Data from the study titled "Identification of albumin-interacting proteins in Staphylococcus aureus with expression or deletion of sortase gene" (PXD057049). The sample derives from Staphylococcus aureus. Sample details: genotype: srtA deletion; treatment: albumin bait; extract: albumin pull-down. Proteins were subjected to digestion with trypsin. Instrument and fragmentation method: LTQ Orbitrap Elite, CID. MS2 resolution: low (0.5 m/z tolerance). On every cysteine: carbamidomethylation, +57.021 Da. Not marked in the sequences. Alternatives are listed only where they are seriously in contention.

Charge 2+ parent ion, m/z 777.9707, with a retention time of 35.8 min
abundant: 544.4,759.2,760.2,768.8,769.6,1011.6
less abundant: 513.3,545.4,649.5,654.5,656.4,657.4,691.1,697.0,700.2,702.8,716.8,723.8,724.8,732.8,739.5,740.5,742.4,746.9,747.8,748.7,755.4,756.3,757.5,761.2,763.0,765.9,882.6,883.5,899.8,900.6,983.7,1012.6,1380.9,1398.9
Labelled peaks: p-H2O++ = 768.8; b9 = 1011.6; y5 = 544.4; b9 M+1 = 1012.6; b6 = 656.4; y13++ = 700.2; b8 = 882.6; b13 = 1380.9; y8 = 899.8; a9 = 983.7; y5 M+1 = 545.4; b6 M+1 = 657.4; y13 = 1398.9; b13++ or y13-H2O++ = 691.1; y12++ = 649.5; y8 M+1 = 900.6; b8 M+1 = 883.5
Rank 1: RTVGLELLEKGIAR - 99%
Modifications: none
Formula: C68H123N21O20
Explained intensity: 37%
From protein: Aminomethyltransferase (gcvT, P64224)
Protein positions: 284-297
Species: Staphylococcus aureus
Precursor neutral mass: 1553.927 Da
Order not shown by the fragments: V3-E6, K10-A13